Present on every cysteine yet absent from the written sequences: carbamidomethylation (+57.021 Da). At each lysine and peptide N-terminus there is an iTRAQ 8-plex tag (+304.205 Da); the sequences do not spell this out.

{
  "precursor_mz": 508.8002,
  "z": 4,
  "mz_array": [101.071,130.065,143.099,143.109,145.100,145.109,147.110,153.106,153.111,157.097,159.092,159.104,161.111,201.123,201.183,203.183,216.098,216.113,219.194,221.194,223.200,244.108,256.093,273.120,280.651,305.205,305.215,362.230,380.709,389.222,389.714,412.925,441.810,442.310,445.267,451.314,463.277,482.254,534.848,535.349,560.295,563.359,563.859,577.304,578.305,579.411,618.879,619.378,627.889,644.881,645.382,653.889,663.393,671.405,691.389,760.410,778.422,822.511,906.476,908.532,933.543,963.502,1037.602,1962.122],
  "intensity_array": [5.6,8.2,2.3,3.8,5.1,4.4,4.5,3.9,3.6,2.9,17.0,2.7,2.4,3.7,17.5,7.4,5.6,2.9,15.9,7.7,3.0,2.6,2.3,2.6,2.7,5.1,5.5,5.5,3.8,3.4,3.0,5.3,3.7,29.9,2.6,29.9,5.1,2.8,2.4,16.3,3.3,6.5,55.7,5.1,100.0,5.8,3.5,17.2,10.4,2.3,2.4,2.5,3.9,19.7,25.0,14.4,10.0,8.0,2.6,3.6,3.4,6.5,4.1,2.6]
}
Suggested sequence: GTDLSQGWKK
Confidence: near certain, 99%
Mods: only the fixed ones
Calculated monoisotopic mass: 2031.1881 Da
Mass error: -8.1 ppm
Explained intensity: 69%
Cleavages seen: 9 of 9
Observed mass: 2031.172 Da
Order not shown by the fragments: none
Peak labels: 578.305 = b3, 563.859 = y4^2, 442.310 = y2^2, 451.314 = y1, 691.389 = b4, 671.405 = y6^2, 619.378 = y5-NH3^2, 159.092 = Imm-W, 535.349 = y3^2, 760.410 = b5-H2O, 627.889 = y5^2, 778.422 = b5, 963.502 = b7, 216.098 = internal-SQ, 101.071 = Imm-Q, 362.230 = b1, 305.215 = tag ion, 463.277 = b2, 663.393 = a4, 201.123 = internal-LS, 560.295 = b3-H2O, 216.113 = internal-GW-CO, 244.108 = internal-GW, 445.267 = b2-H2O, 906.476 = b6, 273.120 = internal-SQG

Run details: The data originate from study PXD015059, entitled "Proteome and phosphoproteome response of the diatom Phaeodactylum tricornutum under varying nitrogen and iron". Derived from Phaeodactylum tricornutum. The mass spectrometer used for acquisition was LTQ Orbitrap Velos.